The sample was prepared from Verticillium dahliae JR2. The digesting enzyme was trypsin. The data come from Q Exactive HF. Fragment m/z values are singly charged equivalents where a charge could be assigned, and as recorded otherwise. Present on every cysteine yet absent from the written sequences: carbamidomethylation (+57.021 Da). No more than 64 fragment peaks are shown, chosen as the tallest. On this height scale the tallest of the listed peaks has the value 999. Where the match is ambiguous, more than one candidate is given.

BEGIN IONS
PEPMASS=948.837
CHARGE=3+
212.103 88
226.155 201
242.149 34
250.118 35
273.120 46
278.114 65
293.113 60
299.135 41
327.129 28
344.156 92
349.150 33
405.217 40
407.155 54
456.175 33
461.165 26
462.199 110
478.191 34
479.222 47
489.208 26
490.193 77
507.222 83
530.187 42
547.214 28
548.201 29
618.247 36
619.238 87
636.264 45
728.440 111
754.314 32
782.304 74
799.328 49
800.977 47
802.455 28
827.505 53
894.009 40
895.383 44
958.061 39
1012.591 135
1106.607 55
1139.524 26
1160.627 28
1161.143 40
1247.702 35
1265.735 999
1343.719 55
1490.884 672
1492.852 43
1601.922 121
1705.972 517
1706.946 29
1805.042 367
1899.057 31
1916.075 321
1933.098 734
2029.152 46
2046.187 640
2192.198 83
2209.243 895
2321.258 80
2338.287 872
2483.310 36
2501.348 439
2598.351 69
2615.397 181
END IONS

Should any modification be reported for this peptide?
No, there is none to report.

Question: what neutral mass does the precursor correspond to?
Computed: 2843.489 Da. Method: (m/z − 1.00728) × 3.

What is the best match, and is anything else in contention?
{"ASANYEYIQVSQPKPGVGQVTLNRPK": "99%"}

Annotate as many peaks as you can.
{"728.440": "y6", "827.505": "y7", "1012.591": "y9", "1265.735": "y12", "1490.884": "y14", "1705.972": "y16", "1805.042": "y17", "1933.098": "y18", "2046.187": "y19", "2209.243": "y20", "2338.287": "y21", "2501.348": "y22", "2615.397": "y23", "1343.719": "y24²⁺", "344.156": "b4", "507.222": "b5", "636.264": "b6", "799.328": "b7", "226.155": "y2-H2O", "1601.922": "y15-NH3", "800.977": "y15-H2O²⁺", "1916.075": "y18-NH3", "2029.152": "y19-NH3", "2321.258": "y21-NH3", "1161.143": "y21-NH3²⁺", "2598.351": "y23-NH3", "212.103": "b3-H2O", "327.129": "b4-NH3", "489.208": "b5-H2O", "490.193": "b5-NH3", "618.247": "b6-H2O", "619.238": "b6-NH3", "782.304": "b7-NH3", "895.383": "b8-NH3", "479.222": "a5", "242.149": "internal IQ", "250.118": "internal NY-CO", "273.120": "internal SAN", "278.114": "internal NY", "293.113": "internal YE", "349.150": "internal ANY", "407.155": "internal NYE", "456.175": "internal YEY", "478.191": "internal ANYE"}

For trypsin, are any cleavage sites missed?
No site was missed.

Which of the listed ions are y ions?
y6, y7, y9, y12, y14, y16, y17, y18, y19, y20, y21, y22, y23 and y24.

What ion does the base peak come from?
m/z 1265.735 is y12: the last 12 residues (PGVGQVTLNRPK), charge 1+.